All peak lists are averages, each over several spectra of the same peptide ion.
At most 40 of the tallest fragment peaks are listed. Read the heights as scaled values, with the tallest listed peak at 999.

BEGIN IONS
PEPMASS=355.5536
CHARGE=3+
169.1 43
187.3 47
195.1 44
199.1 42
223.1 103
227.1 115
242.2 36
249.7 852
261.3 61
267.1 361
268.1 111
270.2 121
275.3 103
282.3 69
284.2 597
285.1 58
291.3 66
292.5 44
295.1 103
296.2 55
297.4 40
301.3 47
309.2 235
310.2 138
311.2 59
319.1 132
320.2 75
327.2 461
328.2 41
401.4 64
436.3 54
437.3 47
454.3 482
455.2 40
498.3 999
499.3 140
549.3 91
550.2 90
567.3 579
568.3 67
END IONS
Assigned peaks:
401.4 y3+
498.3 y4+
249.7 y4++
454.3 b4+
567.3 b5+
284.2 b5++
270.2 y2-H2O+
549.3 b5-H2O+
275.3 b5-H2O++
455.2 b4+ isotope
499.3 y4+ isotope
568.3 b5+ isotope
Possible peptides:
  QPDLIPLLR, 0.90
Modified residues: none
Elemental formula: C49H85N13O13
Monoisotopic mass: 1063.6390 Da
Share of listed intensity explained: 60%
Bonds covered: 3 of 8
From protein: ATP synthase subunit c (atpE, P68699)
Protein positions: 42-50
Protein's organism: Escherichia coli
Order not shown by the fragments: Q1-L4, L7-R9

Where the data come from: organism=Escherichia coli. The fragmentation method was CID. MS2 resolution: low (0.5 m/z tolerance).